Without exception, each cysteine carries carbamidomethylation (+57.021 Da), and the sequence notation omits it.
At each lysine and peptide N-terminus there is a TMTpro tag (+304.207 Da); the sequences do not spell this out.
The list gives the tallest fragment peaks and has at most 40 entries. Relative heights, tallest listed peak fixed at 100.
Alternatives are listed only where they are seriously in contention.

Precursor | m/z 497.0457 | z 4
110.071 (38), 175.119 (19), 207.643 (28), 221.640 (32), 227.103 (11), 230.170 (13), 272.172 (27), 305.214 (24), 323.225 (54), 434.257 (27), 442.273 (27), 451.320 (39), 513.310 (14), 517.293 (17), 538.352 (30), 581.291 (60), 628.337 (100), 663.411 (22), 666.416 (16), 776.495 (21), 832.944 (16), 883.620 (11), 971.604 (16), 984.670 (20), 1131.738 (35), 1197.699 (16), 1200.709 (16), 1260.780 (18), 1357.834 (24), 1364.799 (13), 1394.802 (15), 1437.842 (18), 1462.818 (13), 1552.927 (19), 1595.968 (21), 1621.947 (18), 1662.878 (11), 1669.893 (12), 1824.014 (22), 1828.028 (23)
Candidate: HADPEFTKK
Confidence in the match: near certain
Mods: only the fixed ones
Chemical formula: C72[13C]21H148N16[15N]6O24
Theoretical neutral mass: 1984.1563 Da
Bonds covered: 8 of 8
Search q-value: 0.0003
Measured neutral mass: 1984.154 Da
Stretches of unproven order: none
Fragment annotation: y1 = 451.320, y2 = 883.620, y3 = 984.670, y4 = 1131.738, y5 = 1260.780, y6 = 1357.834, b1 = 442.273, b1 2+ = 221.640, b2 = 513.310, b3 = 628.337, H immonium = 110.071, intact tag = 305.214

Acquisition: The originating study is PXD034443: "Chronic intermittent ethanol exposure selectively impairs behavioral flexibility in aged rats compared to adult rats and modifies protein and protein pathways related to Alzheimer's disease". The biological material was derived from Rattus norvegicus. Young adult (8 weeks) and aged (70 weeks) rats received ethanol or water by gavage every other day ten times, then were tested for spatial memory and behavioral flexibility. Hippocampal proteomes and phosphoproteomes were compared between ethanol- and water-treated rats within each age group using TMTpro multiplexing, with one plex per age group fractionated into many runs. Experimental condition: material: hippocampus; time: aged (70 weeks old at start); tmt mix: ethanol gavage and water gavage rats; fraction: 17. Peptides were generated by digestion with trypsin. The instrument was Q Exactive HF.